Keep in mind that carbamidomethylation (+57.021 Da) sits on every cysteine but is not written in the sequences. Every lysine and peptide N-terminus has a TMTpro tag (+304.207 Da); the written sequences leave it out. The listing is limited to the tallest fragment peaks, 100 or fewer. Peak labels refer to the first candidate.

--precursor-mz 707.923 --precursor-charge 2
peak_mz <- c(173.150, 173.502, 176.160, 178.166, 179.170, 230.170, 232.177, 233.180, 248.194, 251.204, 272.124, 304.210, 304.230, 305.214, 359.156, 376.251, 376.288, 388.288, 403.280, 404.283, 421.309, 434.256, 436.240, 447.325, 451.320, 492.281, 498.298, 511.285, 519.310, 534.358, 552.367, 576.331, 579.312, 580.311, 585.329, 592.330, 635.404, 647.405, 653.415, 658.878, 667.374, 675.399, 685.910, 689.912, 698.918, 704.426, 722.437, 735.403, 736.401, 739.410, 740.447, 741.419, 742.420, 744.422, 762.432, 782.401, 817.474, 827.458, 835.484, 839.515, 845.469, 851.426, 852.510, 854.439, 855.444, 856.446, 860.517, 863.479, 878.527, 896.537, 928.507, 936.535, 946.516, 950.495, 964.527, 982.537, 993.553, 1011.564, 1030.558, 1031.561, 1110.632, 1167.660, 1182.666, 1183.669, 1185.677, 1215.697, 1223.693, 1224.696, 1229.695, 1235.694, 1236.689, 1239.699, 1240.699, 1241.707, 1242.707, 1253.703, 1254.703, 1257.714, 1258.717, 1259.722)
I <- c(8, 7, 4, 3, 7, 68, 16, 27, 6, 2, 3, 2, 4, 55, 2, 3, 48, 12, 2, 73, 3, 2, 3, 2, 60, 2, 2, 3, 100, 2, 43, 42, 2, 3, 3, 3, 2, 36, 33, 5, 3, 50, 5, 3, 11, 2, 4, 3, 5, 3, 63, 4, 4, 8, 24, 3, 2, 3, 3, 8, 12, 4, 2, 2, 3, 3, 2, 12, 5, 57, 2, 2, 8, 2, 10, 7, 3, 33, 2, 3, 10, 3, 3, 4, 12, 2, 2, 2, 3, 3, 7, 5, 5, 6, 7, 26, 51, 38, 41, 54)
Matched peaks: 451.320 is y1 +K | 552.367 is y2 +T | 653.415 is y3 +T | 740.447 is y4 +S | 839.515 is y5 +V | 896.537 is y6 +G | 1011.564 is y7 +D | 404.283 is b1 +V | 519.310 is b2 +D | 576.331 is b3 +G | 675.399 is b4 +V | 762.432 is b5 +S | 863.479 is b6 +T | 964.527 is b7 +T | 534.358 is y2-H2O | 635.404 is y3-H2O | 722.437 is y4-H2O | 878.527 is y6-H2O | 993.553 is y7-H2O | 744.422 is b5-H2O | 845.469 is b6-H2O | 946.516 is b7-H2O | 376.288 is a1 | 647.405 is a4 | 835.484 is a6 | 936.535 is a7 | 698.918 is precursor-H2O^2 | 272.124 is int(DGV) | 359.156 is int(DGVS) | 305.214 is whole tag
Proposed sequence: VDGVSTTK [99%]
Mods: only the fixed ones | Calculated mass: 1413.8324 Da | Matched intensity: 59% | Backbone bonds with an ion: 7 of 7 | Protein: Eukaryotic translation initiation factor 4B (Eif4b, Q5RKG9) | Stretches of unproven order: none

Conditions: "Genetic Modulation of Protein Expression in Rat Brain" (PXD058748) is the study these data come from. The sample material stems from Rattus norvegicus. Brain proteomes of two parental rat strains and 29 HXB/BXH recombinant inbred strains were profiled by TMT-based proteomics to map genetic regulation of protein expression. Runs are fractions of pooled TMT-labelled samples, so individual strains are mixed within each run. Recorded for this sample: material: whole brain. Protein cleavage by trypsin. Fragmentation by HCD; spectra measured on Orbitrap Fusion.